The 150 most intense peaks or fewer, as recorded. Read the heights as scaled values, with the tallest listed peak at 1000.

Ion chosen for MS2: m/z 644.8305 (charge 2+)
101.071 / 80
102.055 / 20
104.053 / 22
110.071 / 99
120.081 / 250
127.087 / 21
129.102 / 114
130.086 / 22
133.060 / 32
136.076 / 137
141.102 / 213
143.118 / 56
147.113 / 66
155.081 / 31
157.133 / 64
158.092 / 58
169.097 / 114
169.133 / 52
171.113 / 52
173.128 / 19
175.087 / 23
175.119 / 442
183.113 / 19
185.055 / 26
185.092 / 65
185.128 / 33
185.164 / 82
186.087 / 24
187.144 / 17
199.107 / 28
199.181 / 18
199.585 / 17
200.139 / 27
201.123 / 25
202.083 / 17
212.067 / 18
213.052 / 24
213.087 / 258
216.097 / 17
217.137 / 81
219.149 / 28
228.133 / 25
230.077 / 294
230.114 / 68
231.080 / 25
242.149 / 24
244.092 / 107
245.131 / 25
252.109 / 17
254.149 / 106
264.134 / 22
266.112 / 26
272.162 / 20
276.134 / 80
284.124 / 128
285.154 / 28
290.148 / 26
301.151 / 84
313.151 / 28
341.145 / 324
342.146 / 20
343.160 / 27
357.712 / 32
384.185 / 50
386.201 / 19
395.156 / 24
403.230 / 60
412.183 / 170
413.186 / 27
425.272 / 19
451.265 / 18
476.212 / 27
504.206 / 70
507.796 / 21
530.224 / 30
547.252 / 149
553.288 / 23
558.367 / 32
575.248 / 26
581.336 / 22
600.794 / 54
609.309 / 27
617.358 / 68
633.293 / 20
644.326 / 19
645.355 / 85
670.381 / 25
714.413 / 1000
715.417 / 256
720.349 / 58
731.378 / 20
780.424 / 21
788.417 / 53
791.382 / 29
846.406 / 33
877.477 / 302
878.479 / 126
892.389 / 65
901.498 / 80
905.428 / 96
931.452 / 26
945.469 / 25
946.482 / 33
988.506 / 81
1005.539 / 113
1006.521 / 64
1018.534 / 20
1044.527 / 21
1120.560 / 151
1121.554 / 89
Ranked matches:
- APDQYPTILDR, probability 99%
PTMs: none
Precursor error: +0.4 ppm
Intensity explained: 61%
Cleavages seen: 9 of 10
Residues whose order the peaks leave open: T7-I8
Peak labels: 175.119 y1, 290.148 y2, 403.230 y3, 617.358 y5, 714.413 y6, 357.712 y6^2, 877.477 y7, 1005.539 y8, 1120.560 y9, 609.309 y10^2, 169.097 b2, 284.124 b3, 412.183 b4, 575.248 b5, 158.092 y1-NH3, 386.201 y3-NH3, 988.506 y8-NH3, 600.794 y10-NH3^2, 266.112 b3-H2O, 395.156 b4-NH3, 141.102 a2, 384.185 a4, 547.252 a5, 171.113 int PT-CO, 185.092 int PD-CO, 199.107 int PT, 213.087 int PD, 216.097 int DQ-CO, 244.092 int DQ, 341.145 int PDQ, 425.272 int PTIL, 504.206 int PDQY, 101.071 imm Q, 136.076 imm Y, 342.146 int PDQ 13C, 413.186 b4 13C, 715.417 y6 13C, 878.479 y7 13C, 1121.554 y9 13C

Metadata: The peptides come from proteins digested with trypsin. The instrument was Q Exactive.